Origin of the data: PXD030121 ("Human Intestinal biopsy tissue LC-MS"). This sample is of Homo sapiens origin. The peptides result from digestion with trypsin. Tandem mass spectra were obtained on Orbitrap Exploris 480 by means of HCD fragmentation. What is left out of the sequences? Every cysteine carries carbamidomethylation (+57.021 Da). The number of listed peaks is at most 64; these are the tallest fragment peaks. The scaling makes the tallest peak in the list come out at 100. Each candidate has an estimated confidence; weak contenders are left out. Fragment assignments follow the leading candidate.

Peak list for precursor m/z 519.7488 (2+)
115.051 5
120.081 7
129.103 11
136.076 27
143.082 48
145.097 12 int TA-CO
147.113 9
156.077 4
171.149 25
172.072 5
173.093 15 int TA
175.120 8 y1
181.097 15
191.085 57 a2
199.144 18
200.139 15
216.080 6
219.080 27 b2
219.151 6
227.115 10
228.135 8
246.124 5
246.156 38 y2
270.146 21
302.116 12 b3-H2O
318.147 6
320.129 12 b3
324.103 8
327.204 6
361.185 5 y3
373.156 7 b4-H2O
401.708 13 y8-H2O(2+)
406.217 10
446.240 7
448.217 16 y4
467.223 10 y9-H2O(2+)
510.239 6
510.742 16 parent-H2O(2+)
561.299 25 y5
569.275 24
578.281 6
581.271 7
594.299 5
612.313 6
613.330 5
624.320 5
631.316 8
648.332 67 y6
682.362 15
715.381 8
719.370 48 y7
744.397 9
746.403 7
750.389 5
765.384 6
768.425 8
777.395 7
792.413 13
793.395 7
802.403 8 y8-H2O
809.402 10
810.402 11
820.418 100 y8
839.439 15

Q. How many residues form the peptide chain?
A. Residues: 10.

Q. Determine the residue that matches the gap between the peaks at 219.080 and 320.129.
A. Measured gap 101.049 versus residue mass 101.048: a match to threonine (T).

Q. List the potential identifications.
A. SMTASLSDAR
Confidence in the match: almost certain, 99%
Lower-ranked matches: nothing close